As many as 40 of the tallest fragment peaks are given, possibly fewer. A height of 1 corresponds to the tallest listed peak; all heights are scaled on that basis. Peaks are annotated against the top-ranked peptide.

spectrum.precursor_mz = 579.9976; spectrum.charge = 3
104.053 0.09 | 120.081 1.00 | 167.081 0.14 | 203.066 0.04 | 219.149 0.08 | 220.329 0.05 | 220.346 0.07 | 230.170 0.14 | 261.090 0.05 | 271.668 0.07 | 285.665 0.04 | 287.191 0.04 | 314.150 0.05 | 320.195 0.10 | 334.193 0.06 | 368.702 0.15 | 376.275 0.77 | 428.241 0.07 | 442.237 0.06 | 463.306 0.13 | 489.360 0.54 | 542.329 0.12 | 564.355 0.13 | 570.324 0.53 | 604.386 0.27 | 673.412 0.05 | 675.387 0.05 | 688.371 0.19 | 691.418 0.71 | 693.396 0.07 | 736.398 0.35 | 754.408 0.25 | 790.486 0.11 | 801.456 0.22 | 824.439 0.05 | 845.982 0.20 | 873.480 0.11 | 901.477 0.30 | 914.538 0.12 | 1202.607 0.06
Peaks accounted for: 376.275 (y1 +K(+229.16)), 463.306 (y2 +S), 564.355 (y3 +T), 693.396 (y4 +E), 824.439 (y5 +M), 688.371 (b4), 801.456 (b5 +I), 914.538 (b6 +I), 675.387 (y4-18), 104.053 (imm M), 230.170 (whole tag)
ID: (+229.16)-SLEEIIMETSK(+229.16)
Reliability: confident
PTMs: a TMT 6/10/11-plex tag on the N-terminus and a TMT 6/10/11-plex tag on K11
Chemical formula: C70[13C]8H134N14[15N]2O25S
Calculated monoisotopic mass: 1736.9636 Da
Mass error: +4.2 ppm
Bonds covered: 7 of 10
Order not shown by the fragments: S1-E4

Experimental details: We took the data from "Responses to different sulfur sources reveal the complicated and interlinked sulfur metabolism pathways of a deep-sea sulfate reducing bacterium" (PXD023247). Sample source (organism): Oceanidesulfovibrio marinus. The sample: run type: fraction series; strain: CS1; material: cells. Proteins were cut into peptides with trypsin. Fragment spectra were generated by HCD and measured on Q Exactive Plus.